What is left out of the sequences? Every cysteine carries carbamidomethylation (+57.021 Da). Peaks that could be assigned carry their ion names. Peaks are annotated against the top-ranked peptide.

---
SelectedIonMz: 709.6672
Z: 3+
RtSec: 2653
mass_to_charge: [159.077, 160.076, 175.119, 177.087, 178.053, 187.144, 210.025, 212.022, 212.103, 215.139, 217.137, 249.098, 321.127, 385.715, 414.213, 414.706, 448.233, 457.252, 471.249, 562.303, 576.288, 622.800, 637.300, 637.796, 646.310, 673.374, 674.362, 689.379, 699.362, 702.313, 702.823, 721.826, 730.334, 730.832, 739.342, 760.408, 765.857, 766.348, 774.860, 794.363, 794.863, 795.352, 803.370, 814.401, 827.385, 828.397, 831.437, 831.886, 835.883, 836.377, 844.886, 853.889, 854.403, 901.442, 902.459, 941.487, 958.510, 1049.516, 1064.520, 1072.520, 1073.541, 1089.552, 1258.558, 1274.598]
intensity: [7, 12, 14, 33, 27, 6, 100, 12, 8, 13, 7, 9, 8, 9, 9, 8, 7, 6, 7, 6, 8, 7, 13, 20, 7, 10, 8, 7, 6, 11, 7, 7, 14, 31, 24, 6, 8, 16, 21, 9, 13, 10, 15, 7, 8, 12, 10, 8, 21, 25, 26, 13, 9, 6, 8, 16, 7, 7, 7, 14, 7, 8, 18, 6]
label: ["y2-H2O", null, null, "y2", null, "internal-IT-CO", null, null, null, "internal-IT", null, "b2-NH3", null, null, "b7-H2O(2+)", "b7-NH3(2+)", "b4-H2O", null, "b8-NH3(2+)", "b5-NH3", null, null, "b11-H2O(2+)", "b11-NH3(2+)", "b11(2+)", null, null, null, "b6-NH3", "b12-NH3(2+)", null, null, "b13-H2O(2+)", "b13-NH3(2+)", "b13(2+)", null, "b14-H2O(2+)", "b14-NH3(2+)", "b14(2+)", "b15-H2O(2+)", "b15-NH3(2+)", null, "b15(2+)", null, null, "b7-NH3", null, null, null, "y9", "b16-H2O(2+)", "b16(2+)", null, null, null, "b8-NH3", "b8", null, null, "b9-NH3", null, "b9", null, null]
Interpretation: QHSLLHEIMSDEGAGTMITG (confidence 0.90)
Chemical formula: C88H143N25O32S2
Error: +1.2 ppm
Matched intensity: 52%
Bonds covered: 8 of 19
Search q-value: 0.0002

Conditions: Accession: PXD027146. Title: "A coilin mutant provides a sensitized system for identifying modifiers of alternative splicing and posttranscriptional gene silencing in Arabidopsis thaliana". The material is from Arabidopsis thaliana. Sample conditions: strain: Col-0; material: seedlings; time: 2 weeks old. Protease for the digest: trypsin. Recorded with HCD fragmentation (instrument: Q Exactive).